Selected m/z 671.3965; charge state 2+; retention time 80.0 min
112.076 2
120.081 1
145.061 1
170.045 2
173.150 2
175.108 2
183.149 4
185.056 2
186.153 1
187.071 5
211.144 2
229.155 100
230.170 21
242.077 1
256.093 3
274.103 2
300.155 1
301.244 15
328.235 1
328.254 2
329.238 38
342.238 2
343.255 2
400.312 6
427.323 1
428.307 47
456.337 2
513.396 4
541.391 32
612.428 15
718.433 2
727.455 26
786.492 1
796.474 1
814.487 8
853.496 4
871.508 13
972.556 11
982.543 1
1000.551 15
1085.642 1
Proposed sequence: (+229.16)-VVIADSGELPL
Reliability: 0.99
Other contenders: none close
Mods: a TMT 6/10/11-plex tag on the N-terminus
Error: +2.3 ppm
Matched intensity: 93%
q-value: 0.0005
Order not shown by the fragments: P10-L11
Marked peaks:
112.076 2 unknown
120.081 1 unknown
145.061 1 int(SG)
170.045 2 unknown
173.150 2 unknown
175.108 2 unknown
183.149 4 unknown
185.056 2 unknown
186.153 1 unknown
187.071 5 int(AD)
211.144 2 y(2)-H2O
229.155 100 y(2)
230.170 21 whole tag
242.077 1 unknown
256.093 3 int(ADS-H2O)
274.103 2 int(ADS)
300.155 1 int(IAD)
301.244 15 a(1)
328.235 1 unknown
328.254 2 unknown
329.238 38 b(1)
342.238 2 y(3)
343.255 2 unknown
400.312 6 a(2)
427.323 1 unknown
428.307 47 b(2)
456.337 2 unknown
513.396 4 a(3)
541.391 32 b(3)
612.428 15 b(4)
718.433 2 unknown
727.455 26 b(5)
786.492 1 a(6)
796.474 1 b(6)-H2O
814.487 8 b(6)
853.496 4 b(7)-H2O
871.508 13 b(7)
972.556 11 a(8)
982.543 1 b(8)-H2O
1000.551 15 b(8)
1085.642 1 unknown

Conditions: The sample material stems from Lathyrus oleraceus subsp. oleraceus. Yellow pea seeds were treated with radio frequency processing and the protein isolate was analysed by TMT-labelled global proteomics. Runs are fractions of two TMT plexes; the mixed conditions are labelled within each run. Recorded for this sample: material: seed protein isolate. The digesting enzyme was trypsin. Acquired on Q Exactive with HCD.